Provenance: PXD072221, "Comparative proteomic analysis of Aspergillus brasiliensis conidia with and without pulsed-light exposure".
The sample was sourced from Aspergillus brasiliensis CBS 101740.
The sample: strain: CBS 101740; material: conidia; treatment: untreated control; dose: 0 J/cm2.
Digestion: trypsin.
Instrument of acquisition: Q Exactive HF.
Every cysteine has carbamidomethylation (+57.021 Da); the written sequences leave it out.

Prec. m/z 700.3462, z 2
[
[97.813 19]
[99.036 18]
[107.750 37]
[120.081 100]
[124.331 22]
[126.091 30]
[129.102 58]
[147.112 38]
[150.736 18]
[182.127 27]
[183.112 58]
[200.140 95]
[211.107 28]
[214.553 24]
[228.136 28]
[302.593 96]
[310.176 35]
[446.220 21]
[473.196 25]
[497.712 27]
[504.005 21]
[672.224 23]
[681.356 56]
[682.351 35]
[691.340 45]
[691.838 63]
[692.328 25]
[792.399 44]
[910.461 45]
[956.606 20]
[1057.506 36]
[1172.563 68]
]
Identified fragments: immonium F at 120.081, a2 at 200.140, y10 at 1172.563, p-NH3++ at 691.838, y1-H2O at 129.102, y6 at 681.356, p-H2O++ at 691.340, y8 at 910.461, y7-NH3 at 792.399, y1 at 147.112, y2 at 310.176, b2-NH3 at 211.107, b2 at 228.136, b4-NH3 at 473.196
Candidates:
1. QVDFTQGGKEYK (90%)
Mods: none; Monoisotopic mass: 1398.6779 Da; Matched intensity: 57%; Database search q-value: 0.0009; Measured neutral mass: 1398.678 Da; Residues the ladder does not order: Q1-V2, D3-F4, T5-Q6, G7-E10